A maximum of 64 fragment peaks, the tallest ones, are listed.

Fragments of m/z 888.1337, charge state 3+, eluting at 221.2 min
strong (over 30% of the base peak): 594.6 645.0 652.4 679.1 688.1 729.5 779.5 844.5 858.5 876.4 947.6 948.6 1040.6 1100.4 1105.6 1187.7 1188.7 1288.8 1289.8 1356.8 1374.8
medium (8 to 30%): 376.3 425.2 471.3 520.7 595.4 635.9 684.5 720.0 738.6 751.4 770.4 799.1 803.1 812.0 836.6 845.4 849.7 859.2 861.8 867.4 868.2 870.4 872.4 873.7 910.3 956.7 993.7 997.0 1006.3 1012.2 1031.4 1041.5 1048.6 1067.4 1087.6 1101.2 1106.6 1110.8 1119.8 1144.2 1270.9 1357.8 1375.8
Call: [+229.1629]-DVDGLDPVFTPATGTPVVGGLSYR
Conf.: 99%
Alternatives: none
Modifications: a TMT 6/10/11-plex tag on the N-terminus
Chemical formula: C117[13C]4H189N28[15N]O38
Intensity explained: 62%
Backbone bonds with an ion: 13 of 23
Source protein: Arginase-1 (Arg1, P07824)
Residues: 232-255
Taxon: Rattus norvegicus
Precursor neutral mass: 2661.379 Da
Cleavage: one end was not made by the enzyme
Order not shown by the fragments: D1-L5, P11-T13, P16-V17, G20-L21, S22-R24
Matched peaks: 947.6 = y9, 1288.8 = b10, 688.1 = y14^2+, 844.5 = b6, 1187.7 = b9, 1040.6 = b8, 1105.6 = y11, 858.5 = b15^2+, 1289.8 = b10 M+1, 729.5 = b5, 948.6 = y9 M+1, 779.5 = b13^2+, 1188.7 = b9 M+1, 652.4 = y6, 1374.8 = y14, 1006.3 = b18^2+, 738.6 = y15^2+, 1119.8 = b21^2+, 1041.5 = b8 M+1, 751.4 = y7, 799.1 = b14-H2O^2+, 812.0 = y16^2+, 803.1 = y16-H2O^2+, 849.7 = b15-H2O^2+, 1048.6 = y10, 1106.6 = y11 M+1, 956.7 = b17^2+, 595.4 = y5, 1375.8 = y14 M+1, 845.4 = b6 M+1, 861.8 = y17^2+, 720.0 = b12-H2O^2+, 910.3 = y18^2+, 425.2 = y3, 376.3 = y7^2+, 770.4 = b13-H2O^2+

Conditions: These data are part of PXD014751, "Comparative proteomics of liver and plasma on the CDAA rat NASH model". The sample analysed here came from Rattus norvegicus. Proteolysis: trypsin. The mass spectrometer used was Orbitrap Fusion Lumos, with CID as the fragmentation method. Expect fragment mass errors of up to 0.5 m/z.